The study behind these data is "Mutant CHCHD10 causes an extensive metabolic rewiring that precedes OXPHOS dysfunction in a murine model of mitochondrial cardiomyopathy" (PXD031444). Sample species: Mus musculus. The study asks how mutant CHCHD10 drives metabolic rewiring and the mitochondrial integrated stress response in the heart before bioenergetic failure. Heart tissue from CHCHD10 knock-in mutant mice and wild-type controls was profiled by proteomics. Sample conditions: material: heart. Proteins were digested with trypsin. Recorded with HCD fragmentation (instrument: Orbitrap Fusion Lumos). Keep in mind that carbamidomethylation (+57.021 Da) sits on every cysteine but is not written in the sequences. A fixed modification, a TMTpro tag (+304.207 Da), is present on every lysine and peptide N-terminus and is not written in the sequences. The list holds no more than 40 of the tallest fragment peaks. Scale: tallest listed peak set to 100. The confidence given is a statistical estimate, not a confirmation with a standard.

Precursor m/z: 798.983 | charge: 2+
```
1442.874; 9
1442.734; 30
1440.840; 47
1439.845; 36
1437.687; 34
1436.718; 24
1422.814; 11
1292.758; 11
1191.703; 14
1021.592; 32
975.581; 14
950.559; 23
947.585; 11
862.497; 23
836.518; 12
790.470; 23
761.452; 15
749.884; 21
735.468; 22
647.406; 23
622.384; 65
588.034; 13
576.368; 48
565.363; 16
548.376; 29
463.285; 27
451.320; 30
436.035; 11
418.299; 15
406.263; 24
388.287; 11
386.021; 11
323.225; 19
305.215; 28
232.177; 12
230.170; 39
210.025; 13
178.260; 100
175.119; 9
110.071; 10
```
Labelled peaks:
451.320	y1
565.363	y2
622.384	y3
735.468	y4
836.518	y5
950.559	y6
1021.592	y7
1191.703	y9
406.263	b1
463.285	b2
576.368	b3
647.406	b4
761.452	b5
862.497	b6
975.581	b7
548.376	a3
947.585	a7
790.470	p-NH3²⁺
305.215	intact tag
Rank 1: TGIANTLGNK - near certain, 99%
Theoretical neutral mass: 1595.9492 Da
Intensity explained: 50%
Measured neutral mass: 1595.951 Da
Stretches of unproven order: none